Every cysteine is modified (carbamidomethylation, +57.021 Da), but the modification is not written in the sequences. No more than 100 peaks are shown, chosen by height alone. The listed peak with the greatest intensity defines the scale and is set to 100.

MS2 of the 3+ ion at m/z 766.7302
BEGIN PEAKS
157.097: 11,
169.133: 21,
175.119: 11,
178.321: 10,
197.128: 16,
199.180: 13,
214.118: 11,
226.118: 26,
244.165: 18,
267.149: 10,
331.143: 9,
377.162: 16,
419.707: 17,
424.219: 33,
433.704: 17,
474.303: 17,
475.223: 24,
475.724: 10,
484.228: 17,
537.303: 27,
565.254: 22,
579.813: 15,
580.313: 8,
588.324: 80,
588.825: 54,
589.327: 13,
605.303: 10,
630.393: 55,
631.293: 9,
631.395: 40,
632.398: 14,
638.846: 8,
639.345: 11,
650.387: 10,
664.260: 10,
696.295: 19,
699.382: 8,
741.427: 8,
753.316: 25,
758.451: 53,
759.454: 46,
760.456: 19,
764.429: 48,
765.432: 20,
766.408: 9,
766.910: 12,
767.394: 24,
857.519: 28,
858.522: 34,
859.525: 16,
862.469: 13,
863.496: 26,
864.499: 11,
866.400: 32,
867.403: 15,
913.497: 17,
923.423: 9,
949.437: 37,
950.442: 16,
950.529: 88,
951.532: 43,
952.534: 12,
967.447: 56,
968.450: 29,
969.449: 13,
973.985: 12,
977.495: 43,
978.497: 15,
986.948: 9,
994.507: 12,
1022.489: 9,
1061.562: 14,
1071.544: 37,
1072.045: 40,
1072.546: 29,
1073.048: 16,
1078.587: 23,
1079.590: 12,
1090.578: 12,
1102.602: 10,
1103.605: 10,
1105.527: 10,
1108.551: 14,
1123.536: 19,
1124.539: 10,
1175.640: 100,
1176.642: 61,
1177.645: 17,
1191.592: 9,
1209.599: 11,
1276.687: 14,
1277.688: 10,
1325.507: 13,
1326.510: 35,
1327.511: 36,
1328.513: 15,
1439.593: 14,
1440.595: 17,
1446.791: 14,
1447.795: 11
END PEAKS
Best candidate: GVPVCAHMGLTPQSVNLLGGYK (prob. 50%); or GVPVCAHMGLTPQSVNILGGYK (prob. 50%)
The sequence fits with Ile and with Leu.
Precursor neutral mass: 2297.169 Da
Marked peaks for the first candidate: 157.10 is b(2), 331.14 is int VCA, 424.22 is y(4), 537.30 is y(5), 565.25 is int PVCAH, 579.81 is y(11)-NH3(2+), 580.31 is y(11)-NH3(2+) 13C, 588.32 is y(11)(2+), 588.83 is y(11)(2+) 13C, 589.33 is y(11)(2+) 13C2, 638.85 is y(12)(2+), 639.35 is int PQSVNL, 650.39 is y(6), 696.30 is int PVCAHM, 764.43 is y(7), 765.43 is y(7) 13C, 863.50 is y(8), 864.50 is y(8) 13C, 950.53 is y(9), 951.53 is y(9) 13C, 952.53 is y(9) 13C2, 1022.49 is b(10), 1061.56 is y(10)-NH3, 1071.54 is y(20)(2+), 1072.05 is y(20)(2+) 13C, 1072.55 is y(20)(2+) 13C2, 1073.05 is y(20)(2+) 13C3, 1078.59 is y(10), 1079.59 is y(10) 13C, 1105.53 is b(11)-H2O, 1123.54 is b(11), 1124.54 is b(11) 13C, 1175.64 is y(11), 1176.64 is y(11) 13C, 1177.65 is y(11) 13C2, 1276.69 is y(12), 1277.69 is y(12) 13C, 1446.79 is y(14), 1447.80 is y(14) 13C
Probably mixed in: VNYTEHEYCEIVQGVSVLR (3+, m/z 765.71): 175.12 is y(1), 214.12 is b(2), 474.30 is y(4), 630.39 is y(6), 758.45 is y(7), 857.52 is y(8), 1325.51 is b(10)

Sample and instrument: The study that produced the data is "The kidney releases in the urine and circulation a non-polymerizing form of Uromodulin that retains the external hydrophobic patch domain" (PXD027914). Proteins were subjected to digestion with trypsin. Tandem mass spectra were obtained by HCD.